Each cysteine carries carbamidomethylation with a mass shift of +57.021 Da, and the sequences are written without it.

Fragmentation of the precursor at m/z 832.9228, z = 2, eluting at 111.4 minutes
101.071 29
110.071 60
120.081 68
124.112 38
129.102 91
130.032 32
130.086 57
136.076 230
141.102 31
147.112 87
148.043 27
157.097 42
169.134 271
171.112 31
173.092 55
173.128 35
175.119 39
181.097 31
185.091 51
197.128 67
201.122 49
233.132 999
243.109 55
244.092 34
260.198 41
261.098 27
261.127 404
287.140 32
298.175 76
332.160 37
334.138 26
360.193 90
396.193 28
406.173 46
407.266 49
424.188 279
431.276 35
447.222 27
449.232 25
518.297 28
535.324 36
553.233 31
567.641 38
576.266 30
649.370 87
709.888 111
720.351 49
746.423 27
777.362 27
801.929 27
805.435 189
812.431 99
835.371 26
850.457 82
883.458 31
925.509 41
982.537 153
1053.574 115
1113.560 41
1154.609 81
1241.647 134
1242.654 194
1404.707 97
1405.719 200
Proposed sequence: M(ox)IYSTAGLYNQFIK - 0.99
Mods: oxidation on M1; Precursor error: +1.8 ppm; Share of listed intensity explained: 67%; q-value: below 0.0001; From protein: Ryanodine receptor 1 (Ryr1, E9PZQ0); Location: 404-417; Species: Mus musculus; Residues whose order the peaks leave open: M1-I2
Fragment assignments: Q immonium 101.071; F immonium 120.081; y1-18 129.102; y1-17 130.086; Y immonium 136.076; y1 147.112; int(GL) 171.112; int(TA) 173.092; b2-64 197.128; a2 233.132; int(NQ) 243.109; y2 260.198; b2 261.127; b3-64 360.193; a3 396.193; b3-18 406.173; y3 407.266; b3 424.188; b4-64 447.222; y4-17 518.297; y4 535.324; y5 649.370; y6 812.431; y7 925.509; y8 982.537; y9 1053.574; y10 1154.609; y11 1241.647; y11 iso1 1242.654; y12 1404.707

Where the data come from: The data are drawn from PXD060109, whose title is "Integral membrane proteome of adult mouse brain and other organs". The sample derives from Mus musculus. Recorded for this sample: genotype: wild type; material: skeletal muscle; extract: integral membrane fraction (carbonate-extracted); time: adult. Cleaved with trypsin.